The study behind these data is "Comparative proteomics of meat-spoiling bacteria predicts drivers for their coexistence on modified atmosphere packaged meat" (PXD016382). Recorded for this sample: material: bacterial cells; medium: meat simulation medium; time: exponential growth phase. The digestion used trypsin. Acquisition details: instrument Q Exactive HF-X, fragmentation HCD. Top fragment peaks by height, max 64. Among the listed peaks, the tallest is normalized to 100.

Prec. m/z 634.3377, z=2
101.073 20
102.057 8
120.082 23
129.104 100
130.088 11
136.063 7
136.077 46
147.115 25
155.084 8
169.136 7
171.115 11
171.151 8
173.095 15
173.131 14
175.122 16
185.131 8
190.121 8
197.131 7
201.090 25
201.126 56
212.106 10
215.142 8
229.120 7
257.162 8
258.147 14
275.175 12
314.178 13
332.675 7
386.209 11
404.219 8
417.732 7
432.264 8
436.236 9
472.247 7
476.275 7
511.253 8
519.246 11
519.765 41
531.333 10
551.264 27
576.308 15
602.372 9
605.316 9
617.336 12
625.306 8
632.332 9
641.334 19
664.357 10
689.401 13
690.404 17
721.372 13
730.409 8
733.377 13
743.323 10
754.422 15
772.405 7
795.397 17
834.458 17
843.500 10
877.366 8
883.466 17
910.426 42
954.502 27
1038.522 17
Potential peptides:
  AEIAEITTTYR | near certain
Elemental formula: C55H90N14O20
Theoretical neutral mass: 1266.6456 Da
Precursor error: +12.0 ppm
Intensity explained: 20%
Bond coverage: 6 of 10
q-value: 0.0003
From protein: DNA topoisomerase 4 subunit A (parC, A0AB35FX52)
Organism: Leuconostoc gelidum
What each peak is:
102.057	imm(E)
136.077	imm(Y)
173.095	a2
175.122	y1
201.090	b2
314.178	b3
641.334	y5
754.422	y6
883.466	y7
954.502	y8